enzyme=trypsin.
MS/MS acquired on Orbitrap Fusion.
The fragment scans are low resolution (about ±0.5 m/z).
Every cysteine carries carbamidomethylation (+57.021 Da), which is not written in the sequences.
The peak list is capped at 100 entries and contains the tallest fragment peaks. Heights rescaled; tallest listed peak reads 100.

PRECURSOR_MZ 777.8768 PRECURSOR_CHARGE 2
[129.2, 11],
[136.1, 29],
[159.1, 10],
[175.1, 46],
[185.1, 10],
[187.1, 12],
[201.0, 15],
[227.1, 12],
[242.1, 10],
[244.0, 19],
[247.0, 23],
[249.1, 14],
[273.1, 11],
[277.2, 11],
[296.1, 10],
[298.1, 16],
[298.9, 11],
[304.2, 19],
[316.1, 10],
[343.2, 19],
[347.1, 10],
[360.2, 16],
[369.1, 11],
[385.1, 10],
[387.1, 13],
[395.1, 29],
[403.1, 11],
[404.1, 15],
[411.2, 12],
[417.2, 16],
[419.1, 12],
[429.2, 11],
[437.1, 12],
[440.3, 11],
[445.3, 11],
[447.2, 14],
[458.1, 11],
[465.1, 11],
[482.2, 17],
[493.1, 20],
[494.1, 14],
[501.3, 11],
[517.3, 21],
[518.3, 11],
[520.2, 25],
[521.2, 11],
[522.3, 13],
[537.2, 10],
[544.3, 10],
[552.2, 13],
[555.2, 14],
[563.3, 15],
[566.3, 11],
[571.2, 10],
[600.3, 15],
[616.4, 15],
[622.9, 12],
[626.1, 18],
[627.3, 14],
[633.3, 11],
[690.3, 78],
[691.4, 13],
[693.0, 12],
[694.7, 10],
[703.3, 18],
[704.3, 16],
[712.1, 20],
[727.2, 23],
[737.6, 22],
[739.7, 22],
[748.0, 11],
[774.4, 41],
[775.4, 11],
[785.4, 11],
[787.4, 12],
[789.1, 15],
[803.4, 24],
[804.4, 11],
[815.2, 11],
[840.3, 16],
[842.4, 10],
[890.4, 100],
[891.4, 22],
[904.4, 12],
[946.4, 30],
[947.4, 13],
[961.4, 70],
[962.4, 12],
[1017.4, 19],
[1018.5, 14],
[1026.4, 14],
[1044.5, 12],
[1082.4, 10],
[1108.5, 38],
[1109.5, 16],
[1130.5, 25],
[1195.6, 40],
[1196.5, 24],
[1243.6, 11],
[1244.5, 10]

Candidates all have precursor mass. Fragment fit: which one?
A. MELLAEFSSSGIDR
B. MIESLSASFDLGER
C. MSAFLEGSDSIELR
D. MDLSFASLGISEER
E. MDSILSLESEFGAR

Option D.

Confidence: almost certain
Assigned peaks: y1 (175.1), b2 (247.0), y2 (304.2), b3 (360.2), a4 (419.1), b4-H2O (429.2), b4 (447.2), y4 (520.2), y4 M+1 (521.2), y5 (633.3), y6 (690.3), y6 M+1 (691.4), y7-H2O (785.4), y7 (803.4), y7 M+1 (804.4), y8 (890.4), y8 M+1 (891.4), b9-H2O (904.4), y9 (961.4), y9 M+1 (962.4), y10 (1108.5), y10 M+1 (1109.5), y11 (1195.6), y11 M+1 (1196.5)